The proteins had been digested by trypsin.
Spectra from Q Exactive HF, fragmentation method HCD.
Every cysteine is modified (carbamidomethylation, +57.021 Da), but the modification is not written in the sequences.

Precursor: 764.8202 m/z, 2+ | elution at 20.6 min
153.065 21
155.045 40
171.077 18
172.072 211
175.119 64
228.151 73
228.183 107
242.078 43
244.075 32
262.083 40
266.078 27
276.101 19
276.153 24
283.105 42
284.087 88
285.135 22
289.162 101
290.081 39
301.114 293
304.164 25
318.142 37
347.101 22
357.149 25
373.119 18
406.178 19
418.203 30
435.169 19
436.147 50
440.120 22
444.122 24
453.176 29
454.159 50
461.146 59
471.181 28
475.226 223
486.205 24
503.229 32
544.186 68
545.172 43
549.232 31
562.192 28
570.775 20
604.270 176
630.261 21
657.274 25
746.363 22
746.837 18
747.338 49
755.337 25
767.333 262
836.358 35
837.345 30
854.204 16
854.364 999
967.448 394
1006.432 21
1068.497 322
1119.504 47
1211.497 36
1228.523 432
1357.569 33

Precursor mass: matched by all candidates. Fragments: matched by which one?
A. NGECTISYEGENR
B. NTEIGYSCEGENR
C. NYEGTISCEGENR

Option A. The counts of b and y ions that match are 15 for A, 6 for B and 5 for C.

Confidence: almost certain
Labelled peaks:
mz,ion
155.05,b2-NH3
172.07,b2
175.12,y1
244.08,int CT-H2O
262.08,int CT
283.11,b3-H2O
284.09,b3-NH3
289.16,y2
290.08,int EC
301.11,b3
347.10,int GEC
418.20,y3
444.12,b4-NH3
461.15,b4
475.23,y4
544.19,b5-H2O
545.17,b5-NH3
562.19,b5
604.27,y5
767.33,y6
836.36,y7-H2O
837.35,y7-NH3
854.36,y7
967.45,y8
1068.50,y9
1211.50,y10-NH3
1228.52,y10
1357.57,y11